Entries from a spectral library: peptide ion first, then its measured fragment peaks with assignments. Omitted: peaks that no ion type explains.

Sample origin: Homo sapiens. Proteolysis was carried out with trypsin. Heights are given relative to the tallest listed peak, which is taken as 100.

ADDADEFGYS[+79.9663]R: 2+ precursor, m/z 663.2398
302.102,"62" (b3)
342.115,"10" (y2)
355.130,"10" (b4-18)
373.140,"24" (b4)
417.128,"12" (DDAD internal)
464.224,"94" (y4-98)
488.160,"43" (b5)
562.206,"100" (y4)
599.199,"24" (b6-18)
611.297,"64" (y5-98)
617.210,"35" (b6)
709.272,"63" (y5)
740.334,"46" (y6-98)
746.261,"13" (b7-18)
764.276,"39" (b7)
820.296,"12" (y6-18)
838.313,"38" (y6)
855.369,"87" (y7-98)
926.413,"16" (y8-98)
953.344,"62" (y7)
1024.388,"23" (y8)
1041.429,"13" (y9-98)
1254.431,"15" (y10)
ID confidence: confident, 99%

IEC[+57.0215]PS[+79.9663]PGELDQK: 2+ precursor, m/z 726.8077
275.173,"13" (y2)
373.166,"3" (y3-17)
403.164,"23" (b3)
476.740,"4" (y9-98(2+))
503.284,"12" (y4)
548.176,"3" (PS[+79.9663]PGE internal)
556.757,"7" (y10-98(2+))
569.239,"7" (b5-98)
597.242,"4" (y10-17(2+))
597.741,"5" (y10-17(2+) isotope)
670.264,"4" (y11(2+))
677.812,"8" (parent-98(2+))
689.341,"12" (y6)
718.306,"5" (parent-17(2+))
786.391,"9" (y7)
855.415,"9" (y8-98)
950.334,"9" (b8)
952.474,"41" (y9-98)
1050.449,"52" (y9)
1210.478,"6" (y10)
1322.513,"4" (y11-17)
1452.608,"100" (parent)
ID confidence: confident, 99%